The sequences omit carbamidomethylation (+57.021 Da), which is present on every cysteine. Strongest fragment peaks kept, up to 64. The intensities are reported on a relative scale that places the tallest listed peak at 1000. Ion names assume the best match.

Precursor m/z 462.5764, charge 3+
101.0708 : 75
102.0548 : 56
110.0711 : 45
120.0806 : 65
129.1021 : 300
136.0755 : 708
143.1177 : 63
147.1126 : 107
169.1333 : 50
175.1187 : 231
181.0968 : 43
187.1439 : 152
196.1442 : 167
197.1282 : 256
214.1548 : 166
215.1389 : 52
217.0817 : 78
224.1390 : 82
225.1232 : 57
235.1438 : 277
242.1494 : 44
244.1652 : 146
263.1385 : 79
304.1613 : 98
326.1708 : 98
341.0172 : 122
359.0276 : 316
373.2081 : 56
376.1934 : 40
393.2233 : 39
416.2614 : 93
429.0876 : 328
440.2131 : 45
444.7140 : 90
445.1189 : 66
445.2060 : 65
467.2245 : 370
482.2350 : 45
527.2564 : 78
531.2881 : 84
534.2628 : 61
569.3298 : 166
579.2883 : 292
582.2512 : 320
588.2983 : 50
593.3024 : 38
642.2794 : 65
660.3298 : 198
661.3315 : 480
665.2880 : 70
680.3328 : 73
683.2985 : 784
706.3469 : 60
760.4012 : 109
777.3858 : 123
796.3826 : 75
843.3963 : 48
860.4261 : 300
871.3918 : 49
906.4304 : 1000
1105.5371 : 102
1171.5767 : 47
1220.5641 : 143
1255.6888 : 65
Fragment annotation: [(175.1187, "y1"), (376.1934, "y4"), (534.2628, "y6"), (706.3469, "y8"), (1171.5767, "y13"), (215.1389, "b2"), (373.2081, "b4"), (197.1282, "b2-H2O"), (187.1439, "a2"), (110.0711, "imm. H")]
Candidates:
1) TLASHAVTAGTGGSR: strong
Chemical formula: C56H96N20O21 | Intensity explained: 10% | Bond coverage: 6 of 14 | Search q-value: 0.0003 | Observed mass: 1384.707 Da | Order taken from the database: T1-L2, A3-S4, H5-V7, T8-A9, G10-T11, G12-S14

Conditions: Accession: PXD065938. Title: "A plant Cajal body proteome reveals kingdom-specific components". The analysed material came from Nicotiana benthamiana. Experimental condition: material: leaf nuclear fractions and isolated Cajal bodies; extract: fluorescence-activated sorted nuclei and particles, crosslink reversed; method: label-free, Orbitrap Exploris 480, top20 HCD; pooled peak list. Enzyme used for proteolysis: trypsin. Peaks come from MaxQuant's processed lists, in which most multiply charged fragments are given as 1+.